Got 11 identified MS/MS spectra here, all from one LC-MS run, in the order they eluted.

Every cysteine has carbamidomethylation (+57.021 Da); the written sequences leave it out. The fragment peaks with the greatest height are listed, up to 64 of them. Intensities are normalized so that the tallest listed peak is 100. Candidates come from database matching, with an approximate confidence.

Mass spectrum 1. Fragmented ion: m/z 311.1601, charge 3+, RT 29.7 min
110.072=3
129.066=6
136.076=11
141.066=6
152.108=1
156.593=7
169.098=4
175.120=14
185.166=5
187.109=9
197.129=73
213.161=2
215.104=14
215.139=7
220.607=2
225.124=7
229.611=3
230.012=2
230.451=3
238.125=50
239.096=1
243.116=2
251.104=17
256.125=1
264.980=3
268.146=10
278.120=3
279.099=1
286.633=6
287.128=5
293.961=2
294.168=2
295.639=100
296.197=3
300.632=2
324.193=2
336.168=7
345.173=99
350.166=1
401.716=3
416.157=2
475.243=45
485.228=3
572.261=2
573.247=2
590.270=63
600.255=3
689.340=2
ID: ELVDYHR
Confidence in the match: very high
Chemical formula: C41H62N12O13
Cleavages seen: 6 of 6
What each peak is: [(175.120, "y1"), (156.593, "y2^2"), (475.243, "y3"), (238.125, "y3^2"), (590.270, "y4"), (295.639, "y4^2"), (689.340, "y5"), (345.173, "y5^2"), (230.451, "y5^3"), (401.716, "y6^2"), (268.146, "y6^3"), (294.168, "y2-H2O"), (229.611, "y3-NH3^2"), (572.261, "y4-H2O"), (573.247, "y4-NH3"), (286.633, "y4-H2O^2"), (287.128, "y4-NH3^2"), (336.168, "y5-H2O^2"), (225.124, "b2-H2O"), (324.193, "b3-H2O"), (215.139, "a2"), (185.166, "internal-LV-CO"), (187.109, "internal-VD-CO"), (213.161, "internal-LV"), (215.104, "internal-VD"), (251.104, "internal-DY-CO"), (279.099, "internal-DY"), (416.157, "internal-DYH"), (110.072, "imm. H"), (136.076, "imm. Y")]

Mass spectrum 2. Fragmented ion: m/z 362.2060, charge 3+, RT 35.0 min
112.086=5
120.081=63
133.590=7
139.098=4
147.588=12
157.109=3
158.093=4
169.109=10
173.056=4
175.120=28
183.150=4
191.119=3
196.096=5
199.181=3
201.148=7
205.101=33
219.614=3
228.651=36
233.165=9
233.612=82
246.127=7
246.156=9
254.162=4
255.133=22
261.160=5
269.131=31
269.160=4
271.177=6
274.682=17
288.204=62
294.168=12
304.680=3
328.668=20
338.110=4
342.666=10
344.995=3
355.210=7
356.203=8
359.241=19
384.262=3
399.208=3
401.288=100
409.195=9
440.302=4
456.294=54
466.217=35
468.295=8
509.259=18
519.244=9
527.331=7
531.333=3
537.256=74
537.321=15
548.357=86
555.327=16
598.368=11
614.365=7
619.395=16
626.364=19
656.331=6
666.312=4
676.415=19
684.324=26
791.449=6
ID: RHDGAFLIR
Confidence in the match: very high
Chemical formula: C48H77N17O12
Cleavages seen: 7 of 8
What each peak is: [(175.120, "y1"), (288.204, "y2"), (401.288, "y3"), (201.148, "y3^2"), (548.357, "y4"), (274.682, "y4^2"), (619.395, "y5"), (676.415, "y6"), (791.449, "y7"), (294.168, "b2"), (147.588, "b2^2"), (409.195, "b3"), (205.101, "b3^2"), (466.217, "b4"), (233.612, "b4^2"), (537.256, "b5"), (269.131, "b5^2"), (684.324, "b6"), (342.666, "b6^2"), (399.208, "b7^2"), (157.109, "y1-H2O"), (158.093, "y1-NH3"), (271.177, "y2-NH3"), (384.262, "y3-NH3"), (531.333, "y4-NH3"), (196.096, "b3-H2O^2"), (519.244, "b5-H2O"), (666.312, "b6-H2O"), (509.259, "a5"), (656.331, "a6"), (356.203, "parent-H2O^3"), (173.056, "internal-DG"), (233.165, "internal-FL-CO"), (261.160, "internal-FL"), (112.086, "imm. R-NH3"), (120.081, "imm. F")]

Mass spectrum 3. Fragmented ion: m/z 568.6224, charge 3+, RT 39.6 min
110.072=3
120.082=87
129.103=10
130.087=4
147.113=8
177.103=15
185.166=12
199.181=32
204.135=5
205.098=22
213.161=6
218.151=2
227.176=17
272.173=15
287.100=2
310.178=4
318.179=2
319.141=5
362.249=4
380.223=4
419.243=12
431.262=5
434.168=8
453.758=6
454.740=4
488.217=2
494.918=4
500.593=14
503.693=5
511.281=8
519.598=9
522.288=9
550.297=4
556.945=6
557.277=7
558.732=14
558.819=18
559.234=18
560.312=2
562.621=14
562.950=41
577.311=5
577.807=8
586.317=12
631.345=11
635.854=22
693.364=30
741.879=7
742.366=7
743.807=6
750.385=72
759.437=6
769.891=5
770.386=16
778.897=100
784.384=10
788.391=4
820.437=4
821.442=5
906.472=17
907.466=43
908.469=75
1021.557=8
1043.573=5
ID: FGNDVQHFKVLR[Deamidated]DGA
Confidence in the match: high
Close rivals: FGNDVQ[Deamidated]HFKVLRDGA - very low
The peaks do not settle the modification site.
Chemical formula: C76H114N22O23
Cleavages seen: 9 of 14
What each peak is (best match): [(631.345, "y6"), (759.437, "y7"), (380.223, "y7^2"), (453.758, "y8^2"), (1043.573, "y9"), (522.288, "y9^2"), (586.317, "y10^2"), (635.854, "y11^2"), (693.364, "y12^2"), (750.385, "y13^2"), (500.593, "y13^3"), (778.897, "y14^2"), (519.598, "y14^3"), (205.098, "b2"), (319.141, "b3"), (434.168, "b4"), (577.311, "y10-H2O^2"), (577.807, "y10-NH3^2"), (741.879, "y13-NH3^2"), (769.891, "y14-H2O^2"), (770.386, "b13-H2O^2"), (177.103, "a2"), (562.621, "parent-H2O^3"), (562.950, "parent-NH3^3"), (185.166, "internal-VL-CO"), (213.161, "internal-VL"), (287.100, "internal-GND"), (110.072, "imm. H"), (120.082, "imm. F")]

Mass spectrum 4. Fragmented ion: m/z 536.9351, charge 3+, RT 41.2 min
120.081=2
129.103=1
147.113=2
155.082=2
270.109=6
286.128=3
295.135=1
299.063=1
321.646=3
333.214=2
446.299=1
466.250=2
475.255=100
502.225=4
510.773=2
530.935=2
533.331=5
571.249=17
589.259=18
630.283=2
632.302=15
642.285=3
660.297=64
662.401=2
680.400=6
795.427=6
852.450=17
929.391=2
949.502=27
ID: RESESAPGDFSLSVK
Confidence in the match: very high
Chemical formula: C68H109N19O26
Cleavages seen: 10 of 14
What each peak is: [(147.113, "y1"), (333.214, "y3"), (446.299, "y4"), (533.331, "y5"), (680.400, "y6"), (795.427, "y7"), (852.450, "y8"), (949.502, "y9"), (475.255, "y9^2"), (510.773, "y10^2"), (502.225, "b4"), (589.259, "b5"), (295.135, "b5^2"), (660.297, "b6"), (929.391, "b9"), (129.103, "y1-H2O"), (466.250, "y9-H2O^2"), (571.249, "b5-H2O"), (286.128, "b5-H2O^2"), (642.285, "b6-H2O"), (321.646, "b6-H2O^2"), (630.283, "b12-NH3^2"), (632.302, "a6"), (530.935, "parent-H2O^3"), (155.082, "internal-PG"), (270.109, "internal-PGD"), (120.081, "imm. F")]

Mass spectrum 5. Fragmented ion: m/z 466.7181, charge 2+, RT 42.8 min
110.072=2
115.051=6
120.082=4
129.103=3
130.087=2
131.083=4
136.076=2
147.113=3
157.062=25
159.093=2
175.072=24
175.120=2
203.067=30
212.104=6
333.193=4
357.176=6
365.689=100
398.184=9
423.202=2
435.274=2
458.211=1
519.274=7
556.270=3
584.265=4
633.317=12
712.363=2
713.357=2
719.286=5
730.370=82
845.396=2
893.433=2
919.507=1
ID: SDPNWWK
Confidence in the match: very high
Chemical formula: C44H57N11O12
Cleavages seen: 6 of 6
What each peak is: [(147.113, "y1"), (333.193, "y2"), (519.274, "y3"), (633.317, "y4"), (730.370, "y5"), (365.689, "y5^2"), (845.396, "y6"), (423.202, "y6^2"), (203.067, "b2"), (129.103, "y1-H2O"), (130.087, "y1-NH3"), (357.176, "y5-NH3^2"), (175.072, "a2"), (212.104, "internal-PN"), (398.184, "internal-PNW"), (584.265, "internal-PNWW"), (159.093, "imm. W")]

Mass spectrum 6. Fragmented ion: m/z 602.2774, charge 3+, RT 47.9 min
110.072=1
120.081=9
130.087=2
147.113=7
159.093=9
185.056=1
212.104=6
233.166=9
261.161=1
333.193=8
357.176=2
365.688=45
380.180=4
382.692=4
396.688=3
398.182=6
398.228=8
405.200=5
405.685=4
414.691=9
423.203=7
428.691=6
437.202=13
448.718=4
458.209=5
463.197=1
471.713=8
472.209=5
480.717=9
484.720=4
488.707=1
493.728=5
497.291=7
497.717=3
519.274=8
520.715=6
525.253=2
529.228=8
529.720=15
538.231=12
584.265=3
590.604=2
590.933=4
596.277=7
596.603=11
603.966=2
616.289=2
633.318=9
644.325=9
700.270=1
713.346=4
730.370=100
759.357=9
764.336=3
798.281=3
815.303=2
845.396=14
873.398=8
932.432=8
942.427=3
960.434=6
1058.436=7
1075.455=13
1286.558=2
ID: FIHVM[Oxidation]DNSDPNWWK
Confidence in the match: very high
Chemical formula: C83H113N21O23S
Cleavages seen: 11 of 13
What each peak is: [(147.113, "y1"), (333.193, "y2"), (519.274, "y3"), (633.318, "y4"), (730.370, "y5"), (365.688, "y5^2"), (845.396, "y6"), (423.203, "y6^2"), (932.432, "y7"), (261.161, "b2"), (497.291, "b4"), (644.325, "b5"), (759.357, "b6"), (380.180, "b6^2"), (873.398, "b7"), (437.202, "b7^2"), (960.434, "b8"), (480.717, "b8^2"), (1075.455, "b9"), (538.231, "b9^2"), (1286.558, "b11"), (130.087, "y1-NH3"), (616.289, "y4-NH3"), (713.346, "y5-NH3"), (357.176, "y5-NH3^2"), (414.691, "y6-NH3^2"), (458.209, "y7-NH3^2"), (428.691, "b7-NH3^2"), (942.427, "b8-H2O"), (471.713, "b8-H2O^2"), (472.209, "b8-NH3^2"), (1058.436, "b9-NH3"), (529.228, "b9-H2O^2"), (529.720, "b9-NH3^2"), (233.166, "a2"), (596.277, "parent-H2O^3"), (596.603, "parent-NH3^3"), (212.104, "internal-PN"), (398.182, "internal-PNW"), (584.265, "internal-PNWW"), (110.072, "imm. H"), (120.081, "imm. F"), (159.093, "imm. W")]

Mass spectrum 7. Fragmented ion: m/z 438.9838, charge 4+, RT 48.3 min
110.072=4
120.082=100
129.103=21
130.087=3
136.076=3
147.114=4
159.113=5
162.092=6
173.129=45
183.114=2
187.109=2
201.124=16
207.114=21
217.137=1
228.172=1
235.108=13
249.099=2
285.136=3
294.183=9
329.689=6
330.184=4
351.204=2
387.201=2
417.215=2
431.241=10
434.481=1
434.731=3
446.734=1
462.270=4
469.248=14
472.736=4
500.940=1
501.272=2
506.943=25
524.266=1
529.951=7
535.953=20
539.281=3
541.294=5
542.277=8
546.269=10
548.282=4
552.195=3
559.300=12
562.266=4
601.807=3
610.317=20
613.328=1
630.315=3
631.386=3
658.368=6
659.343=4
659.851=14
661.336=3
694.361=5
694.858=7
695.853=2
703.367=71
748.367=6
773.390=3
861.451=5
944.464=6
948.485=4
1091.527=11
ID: FSLSVKFGNDVQHFK
Confidence in the match: very high
Chemical formula: C82H121N21O22
Cleavages seen: 13 of 14
What each peak is: [(147.114, "y1"), (294.183, "y2"), (431.241, "y3"), (559.300, "y4"), (658.368, "y5"), (329.689, "y5^2"), (773.390, "y6"), (387.201, "y6^2"), (944.464, "y8"), (472.736, "y8^2"), (1091.527, "y9"), (546.269, "y9^2"), (610.317, "y10^2"), (659.851, "y11^2"), (703.367, "y12^2"), (469.248, "y12^3"), (506.943, "y13^3"), (535.953, "y14^3"), (235.108, "b2"), (548.282, "b10^2"), (129.103, "y1-H2O"), (130.087, "y1-NH3"), (541.294, "y4-H2O"), (542.277, "y4-NH3"), (601.807, "y10-NH3^2"), (694.361, "y12-H2O^2"), (694.858, "y12-NH3^2"), (330.184, "b3-H2O"), (417.215, "b4-H2O"), (207.114, "a2"), (434.481, "parent-H2O^4"), (434.731, "parent-NH3^4"), (159.113, "internal-SV-CO"), (173.129, "internal-SL-CO"), (183.114, "internal-SL-H2O"), (187.109, "internal-SV"), (201.124, "internal-SL"), (228.172, "internal-VK"), (285.136, "internal-HF"), (462.270, "internal-SVKF"), (110.072, "imm. H"), (120.082, "imm. F")]

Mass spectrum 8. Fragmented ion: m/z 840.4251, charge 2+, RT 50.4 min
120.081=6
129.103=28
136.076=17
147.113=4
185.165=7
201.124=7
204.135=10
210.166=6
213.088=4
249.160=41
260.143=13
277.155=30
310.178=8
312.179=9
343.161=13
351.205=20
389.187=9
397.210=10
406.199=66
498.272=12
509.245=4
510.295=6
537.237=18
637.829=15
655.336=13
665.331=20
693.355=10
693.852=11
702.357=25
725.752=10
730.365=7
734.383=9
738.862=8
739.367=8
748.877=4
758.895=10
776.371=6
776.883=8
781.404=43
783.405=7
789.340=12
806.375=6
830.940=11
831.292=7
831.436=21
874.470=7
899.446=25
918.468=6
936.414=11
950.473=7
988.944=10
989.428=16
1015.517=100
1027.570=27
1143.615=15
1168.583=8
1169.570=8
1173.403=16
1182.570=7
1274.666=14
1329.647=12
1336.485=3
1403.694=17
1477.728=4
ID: YIEMKPHPWFFGK
Confidence in the match: very high
Chemical formula: C84H114N18O17S
Cleavages seen: 11 of 12
What each peak is: [(147.113, "y1"), (204.135, "y2"), (351.205, "y3"), (498.272, "y4"), (781.404, "y6"), (918.468, "y7"), (1015.517, "y8"), (1143.615, "y9"), (1274.666, "y10"), (637.829, "y10^2"), (1403.694, "y11"), (702.357, "y11^2"), (758.895, "y12^2"), (277.155, "b2"), (406.199, "b3"), (537.237, "b4"), (665.331, "b5"), (899.446, "b7"), (1182.570, "b9"), (1329.647, "b10"), (738.862, "b11^2"), (129.103, "y1-H2O"), (693.355, "y11-H2O^2"), (249.160, "a2"), (509.245, "a4"), (260.143, "internal-MK"), (389.187, "internal-EMK"), (120.081, "imm. F"), (136.076, "imm. Y"), (693.852, "y11-H2O^2 13C"), (739.367, "b11^2 13C")]

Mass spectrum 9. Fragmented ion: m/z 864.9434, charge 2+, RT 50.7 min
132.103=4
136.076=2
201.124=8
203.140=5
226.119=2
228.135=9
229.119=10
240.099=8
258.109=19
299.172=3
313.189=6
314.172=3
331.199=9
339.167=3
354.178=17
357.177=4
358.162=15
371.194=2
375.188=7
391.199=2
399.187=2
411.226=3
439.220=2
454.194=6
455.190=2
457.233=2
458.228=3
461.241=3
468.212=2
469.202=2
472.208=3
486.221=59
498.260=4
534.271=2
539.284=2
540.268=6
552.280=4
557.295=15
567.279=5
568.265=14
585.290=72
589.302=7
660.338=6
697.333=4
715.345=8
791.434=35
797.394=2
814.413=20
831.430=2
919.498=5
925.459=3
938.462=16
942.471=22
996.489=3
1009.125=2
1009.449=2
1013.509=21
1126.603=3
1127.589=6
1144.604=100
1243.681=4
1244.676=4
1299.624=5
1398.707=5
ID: DIEQVPQQPTYVQAL
Confidence in the match: very high
Chemical formula: C77H121N19O26
Cleavages seen: 10 of 14
What each peak is: [(132.103, "y1"), (203.140, "y2"), (331.199, "y3"), (791.434, "y7"), (919.498, "y8"), (1144.604, "y10"), (1243.681, "y11"), (229.119, "b2"), (358.162, "b3"), (486.221, "b4"), (585.290, "b5"), (938.462, "b8"), (1299.624, "b11"), (1398.707, "b12"), (313.189, "y3-H2O"), (314.172, "y3-NH3"), (1126.603, "y10-H2O"), (468.212, "b4-H2O"), (567.279, "b5-H2O"), (568.265, "b5-NH3"), (201.124, "a2"), (458.228, "a4"), (557.295, "a5"), (226.119, "internal-PQ"), (228.135, "internal-QV"), (240.099, "internal-EQ-H2O"), (258.109, "internal-EQ"), (299.172, "internal-VQA"), (339.167, "internal-EQV-H2O"), (354.178, "internal-PQQ"), (357.177, "internal-EQV"), (371.194, "internal-IEQ"), (391.199, "internal-YVQ"), (461.241, "internal-PTYV"), (552.280, "internal-PQQPT"), (589.302, "internal-PTYVQ"), (660.338, "internal-PTYVQA"), (715.345, "internal-PQQPTY"), (136.076, "imm. Y"), (1244.676, "y11 13C")]

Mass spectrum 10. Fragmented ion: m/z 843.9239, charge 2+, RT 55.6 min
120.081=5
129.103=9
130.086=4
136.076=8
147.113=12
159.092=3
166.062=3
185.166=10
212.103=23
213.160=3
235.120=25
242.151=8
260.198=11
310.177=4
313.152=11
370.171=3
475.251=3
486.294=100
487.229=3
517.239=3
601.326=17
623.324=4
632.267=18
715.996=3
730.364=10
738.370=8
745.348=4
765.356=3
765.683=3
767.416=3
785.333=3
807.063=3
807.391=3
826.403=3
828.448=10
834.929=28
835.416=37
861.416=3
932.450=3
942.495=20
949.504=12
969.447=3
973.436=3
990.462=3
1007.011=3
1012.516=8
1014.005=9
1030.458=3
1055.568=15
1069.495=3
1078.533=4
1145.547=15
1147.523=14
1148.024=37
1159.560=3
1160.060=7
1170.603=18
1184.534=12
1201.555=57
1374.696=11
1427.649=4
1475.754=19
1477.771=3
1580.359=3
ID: PNTGFDLNNLDPELK
Confidence in the match: very high
Chemical formula: C74H115N19O26
Cleavages seen: 12 of 14
What each peak is: [(147.113, "y1"), (260.198, "y2"), (486.294, "y4"), (601.326, "y5"), (828.448, "y7"), (942.495, "y8"), (1055.568, "y9"), (1170.603, "y10"), (1374.696, "y12"), (1475.754, "y13"), (738.370, "y13^2"), (212.103, "b2"), (313.152, "b3"), (370.171, "b4"), (517.239, "b5"), (632.267, "b6"), (745.348, "b7"), (973.436, "b9"), (1201.555, "b11"), (1427.649, "b13"), (129.103, "y1-H2O"), (130.086, "y1-NH3"), (1069.495, "b10-NH3"), (1184.534, "b11-NH3"), (834.929, "parent-H2O^2"), (835.416, "parent-NH3^2"), (120.081, "imm. F")]

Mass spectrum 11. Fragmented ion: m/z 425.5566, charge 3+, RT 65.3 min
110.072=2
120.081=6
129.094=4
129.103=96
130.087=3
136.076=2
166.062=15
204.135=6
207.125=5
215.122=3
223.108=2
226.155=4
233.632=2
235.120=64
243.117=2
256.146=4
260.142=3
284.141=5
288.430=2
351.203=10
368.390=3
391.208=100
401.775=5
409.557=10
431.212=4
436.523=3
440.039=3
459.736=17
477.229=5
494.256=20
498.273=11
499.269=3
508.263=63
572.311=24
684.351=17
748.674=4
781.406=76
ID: MKPHPWFFGK
Confidence in the match: very high
Chemical formula: C64H87N15O11S
Cleavages seen: 8 of 9
What each peak is: [(204.135, "y2"), (351.203, "y3"), (498.273, "y4"), (684.351, "y5"), (781.406, "y6"), (391.208, "y6^2"), (459.736, "y7^2"), (508.263, "y8^2"), (572.311, "y9^2"), (260.142, "b2"), (494.256, "b4"), (129.103, "y1-H2O"), (130.087, "y1-NH3"), (243.117, "b2-NH3"), (477.229, "b4-NH3"), (207.125, "internal-PH-CO"), (226.155, "internal-KP"), (235.120, "internal-PH"), (256.146, "internal-PW-CO"), (284.141, "internal-PW"), (431.212, "internal-PWF"), (110.072, "imm. H"), (120.081, "imm. F")]

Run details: The sample analysed here came from Homo sapiens. The experiment used HCD for fragmentation.